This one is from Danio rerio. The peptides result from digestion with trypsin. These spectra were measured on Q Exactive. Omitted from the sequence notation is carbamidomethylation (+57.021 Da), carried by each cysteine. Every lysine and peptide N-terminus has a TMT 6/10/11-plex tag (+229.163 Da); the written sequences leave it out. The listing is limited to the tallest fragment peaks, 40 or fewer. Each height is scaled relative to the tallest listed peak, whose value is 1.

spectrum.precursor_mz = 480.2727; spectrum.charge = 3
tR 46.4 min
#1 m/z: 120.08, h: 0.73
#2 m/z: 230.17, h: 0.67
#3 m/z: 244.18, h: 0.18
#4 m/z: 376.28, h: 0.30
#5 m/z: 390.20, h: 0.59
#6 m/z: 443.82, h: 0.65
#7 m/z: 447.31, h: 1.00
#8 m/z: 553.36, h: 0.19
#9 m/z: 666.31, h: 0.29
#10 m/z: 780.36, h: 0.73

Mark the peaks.
376.28 = y1+ +K, 447.31 = y2+ +A, 390.20 = b1+ +C, 666.31 = b3+ +FE, 780.36 = b4+ +N, 120.08 = imm. F, 230.17 = intact tag

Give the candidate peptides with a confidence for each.
1. CFENVLAK, 99%

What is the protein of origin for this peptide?
Glutathione S-transferase (gstp1.2, Q9DDU5), residues 129 to 136.

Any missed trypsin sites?
Zero.

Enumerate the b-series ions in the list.
b1, b3 and b4.

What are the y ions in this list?
y1 and y2.